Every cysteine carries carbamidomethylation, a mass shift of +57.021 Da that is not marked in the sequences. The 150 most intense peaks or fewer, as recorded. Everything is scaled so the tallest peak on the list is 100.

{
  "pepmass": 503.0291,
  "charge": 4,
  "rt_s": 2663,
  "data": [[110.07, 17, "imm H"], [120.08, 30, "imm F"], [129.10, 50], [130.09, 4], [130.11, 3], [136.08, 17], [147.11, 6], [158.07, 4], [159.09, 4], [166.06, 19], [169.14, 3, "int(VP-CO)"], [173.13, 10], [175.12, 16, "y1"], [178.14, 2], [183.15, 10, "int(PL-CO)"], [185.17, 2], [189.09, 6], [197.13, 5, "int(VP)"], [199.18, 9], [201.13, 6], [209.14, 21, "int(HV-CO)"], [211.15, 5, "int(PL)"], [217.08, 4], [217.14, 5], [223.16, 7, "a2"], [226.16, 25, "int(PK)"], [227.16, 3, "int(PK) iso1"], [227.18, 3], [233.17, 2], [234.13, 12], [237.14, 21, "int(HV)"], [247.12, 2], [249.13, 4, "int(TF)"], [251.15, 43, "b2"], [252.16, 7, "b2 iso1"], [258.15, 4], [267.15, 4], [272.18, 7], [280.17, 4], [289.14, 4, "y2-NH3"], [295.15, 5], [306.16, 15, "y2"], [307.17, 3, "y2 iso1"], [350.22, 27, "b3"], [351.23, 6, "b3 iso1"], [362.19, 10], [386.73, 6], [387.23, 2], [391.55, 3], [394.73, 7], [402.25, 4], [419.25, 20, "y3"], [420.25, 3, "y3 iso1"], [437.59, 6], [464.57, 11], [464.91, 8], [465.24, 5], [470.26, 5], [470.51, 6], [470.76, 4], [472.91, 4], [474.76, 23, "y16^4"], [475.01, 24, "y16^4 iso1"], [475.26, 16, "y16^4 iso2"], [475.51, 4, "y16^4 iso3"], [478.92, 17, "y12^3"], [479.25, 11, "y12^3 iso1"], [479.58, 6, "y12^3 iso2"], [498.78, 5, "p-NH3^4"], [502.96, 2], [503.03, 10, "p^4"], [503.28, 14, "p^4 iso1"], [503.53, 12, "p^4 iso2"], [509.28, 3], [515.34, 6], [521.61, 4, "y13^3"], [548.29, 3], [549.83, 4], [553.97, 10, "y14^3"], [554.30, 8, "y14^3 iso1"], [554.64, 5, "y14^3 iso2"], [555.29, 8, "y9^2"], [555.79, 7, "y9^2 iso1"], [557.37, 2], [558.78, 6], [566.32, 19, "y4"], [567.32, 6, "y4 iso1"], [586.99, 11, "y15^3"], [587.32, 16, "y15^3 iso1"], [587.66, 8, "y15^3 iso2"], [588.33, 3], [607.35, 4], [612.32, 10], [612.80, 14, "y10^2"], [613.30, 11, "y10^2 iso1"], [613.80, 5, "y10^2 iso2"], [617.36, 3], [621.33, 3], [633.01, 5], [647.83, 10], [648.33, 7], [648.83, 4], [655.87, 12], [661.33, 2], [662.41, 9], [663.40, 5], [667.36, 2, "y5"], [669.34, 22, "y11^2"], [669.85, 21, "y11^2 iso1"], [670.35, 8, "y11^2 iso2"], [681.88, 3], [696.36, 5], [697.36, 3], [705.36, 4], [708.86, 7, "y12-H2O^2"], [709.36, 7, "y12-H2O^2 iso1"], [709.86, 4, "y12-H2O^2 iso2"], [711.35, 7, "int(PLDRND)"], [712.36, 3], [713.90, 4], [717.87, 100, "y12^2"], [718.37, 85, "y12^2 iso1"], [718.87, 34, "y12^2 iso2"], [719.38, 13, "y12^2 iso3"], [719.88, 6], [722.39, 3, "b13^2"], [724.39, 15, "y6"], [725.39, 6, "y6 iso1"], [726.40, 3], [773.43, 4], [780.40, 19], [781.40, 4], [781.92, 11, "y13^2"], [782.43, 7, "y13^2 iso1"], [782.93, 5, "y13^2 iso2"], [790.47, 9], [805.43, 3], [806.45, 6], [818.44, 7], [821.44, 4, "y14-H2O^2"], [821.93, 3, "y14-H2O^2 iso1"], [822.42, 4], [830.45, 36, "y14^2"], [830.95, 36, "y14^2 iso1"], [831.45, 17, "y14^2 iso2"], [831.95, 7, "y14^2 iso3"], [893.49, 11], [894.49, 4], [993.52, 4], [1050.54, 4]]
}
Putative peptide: IHVPKPLDRNDGTFLMR
Certainty: confident
Close rivals: none close
Mods: none; Elemental formula: C89H145N27O24S; Precursor error: +9.8 ppm; Measured neutral mass: 2008.087 Da

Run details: The analysed material came from Homo sapiens. Proteins were cut into peptides with trypsin. MS2 fragmentation method: HCD.